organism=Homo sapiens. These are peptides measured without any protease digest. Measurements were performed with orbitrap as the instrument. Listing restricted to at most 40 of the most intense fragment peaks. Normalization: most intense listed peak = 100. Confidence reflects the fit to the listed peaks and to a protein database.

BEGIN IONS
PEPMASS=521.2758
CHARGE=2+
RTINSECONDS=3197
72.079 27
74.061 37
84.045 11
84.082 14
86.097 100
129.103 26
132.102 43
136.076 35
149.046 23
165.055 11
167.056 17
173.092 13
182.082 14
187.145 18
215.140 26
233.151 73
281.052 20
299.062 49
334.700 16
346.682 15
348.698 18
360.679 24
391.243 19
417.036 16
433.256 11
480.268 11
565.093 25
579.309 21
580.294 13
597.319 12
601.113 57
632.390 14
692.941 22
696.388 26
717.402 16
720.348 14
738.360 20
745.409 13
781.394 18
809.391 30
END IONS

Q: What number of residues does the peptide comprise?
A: 9 residues.

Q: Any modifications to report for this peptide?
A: Yes, it has oxidation on M4.

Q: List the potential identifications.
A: RLYM(ox)GTATL
ID confidence: 0.99
Runners-up: none in contention

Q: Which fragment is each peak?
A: 74.061 -> imm. T, 86.097 -> imm. L/I, 132.102 -> y1, 136.076 -> imm. Y, 215.140 -> y2-H2O, 233.151 -> y2, 360.679 -> b6-H2O(2+), 433.256 -> b3, 580.294 -> b4, 720.348 -> b6-H2O, 738.360 -> b6, 809.391 -> b7

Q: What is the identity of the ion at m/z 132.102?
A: The peak at m/z 132.102 comes from y1, that is, the last residue (L), charge 1+.

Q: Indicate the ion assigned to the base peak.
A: The identity of the m/z 86.097 peak is imm. L/I: the immonium ion of leucine or isoleucine.

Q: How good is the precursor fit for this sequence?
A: Theory gives m/z 521.2735; the error is then +4.4 ppm.

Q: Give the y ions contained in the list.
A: y1 and y2.